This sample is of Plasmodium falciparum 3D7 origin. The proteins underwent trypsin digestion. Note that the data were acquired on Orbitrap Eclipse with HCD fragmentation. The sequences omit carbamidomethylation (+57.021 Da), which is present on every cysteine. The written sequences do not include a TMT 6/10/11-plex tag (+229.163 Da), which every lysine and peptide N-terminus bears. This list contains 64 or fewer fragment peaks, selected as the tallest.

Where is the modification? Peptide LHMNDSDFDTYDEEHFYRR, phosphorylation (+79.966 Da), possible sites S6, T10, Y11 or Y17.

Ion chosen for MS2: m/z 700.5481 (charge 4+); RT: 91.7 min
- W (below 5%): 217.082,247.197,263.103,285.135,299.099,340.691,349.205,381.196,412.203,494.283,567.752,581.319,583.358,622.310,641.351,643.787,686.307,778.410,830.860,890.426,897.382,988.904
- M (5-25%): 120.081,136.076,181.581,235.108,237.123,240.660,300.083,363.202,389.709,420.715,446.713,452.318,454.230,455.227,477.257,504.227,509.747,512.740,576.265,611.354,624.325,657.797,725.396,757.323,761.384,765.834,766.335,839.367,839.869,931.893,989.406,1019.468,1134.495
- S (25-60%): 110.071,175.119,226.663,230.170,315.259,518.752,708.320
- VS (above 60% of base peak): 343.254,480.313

The modification is assigned to S6: LHMNDS[Phospho]DFDTYDEEHFYRR. On the basis of y10^2 at 708.320, y11^2 at 765.834 and y12^2 at 839.367, the site that fits is S6, not T10. y10^2 at 708.320, y11^2 at 765.834 and y12^2 at 839.367 can be matched with the modification on S6, but not with it on Y11. For y5^2 at 389.709, y7^2 at 518.752 and y10^2 at 708.320, S6 gives a match and placement on Y17 gives none.

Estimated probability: 0.99
Peak annotations: 175.119 is y1, 494.283 is y3, 641.351 is y4, 778.410 is y5, 389.709 is y5^2, 454.230 is y6^2, 518.752 is y7^2, 576.265 is y8^2, 657.797 is y9^2, 708.320 is y10^2, 765.834 is y11^2, 839.367 is y12^2, 343.254 is b1, 480.313 is b2, 240.660 is b2^2, 611.354 is b3, 725.396 is b4, 363.202 is b4^2, 420.715 is b5^2, 477.257 is y3-NH3, 624.325 is y4-NH3, 761.384 is y5-NH3, 381.196 is y5-NH3^2, 890.426 is y6-NH3, 1019.468 is y7-NH3, 509.747 is y7-H2O^2, 1134.495 is y8-NH3, 567.752 is y8-NH3^2, 757.323 is y11-NH3^2, 830.860 is y12-NH3^2, 988.904 is y15-H3PO4^2, 412.203 is b5-NH3^2, 989.406 is b6-H2O, 455.227 is b6-H3PO4^2, 512.740 is b7-H3PO4^2, 643.787 is b9-H3PO4^2, 315.259 is a1, 452.318 is a2, 583.358 is a3, 217.082 is int DT, 235.108 is int DF-CO, 263.103 is int DF, 285.135 is int HF, 110.071 is immonium H, 120.081 is immonium F, 136.076 is immonium Y, 230.170 is cleaved tag, 766.335 is y11^2 iso1, 839.869 is y12^2 iso1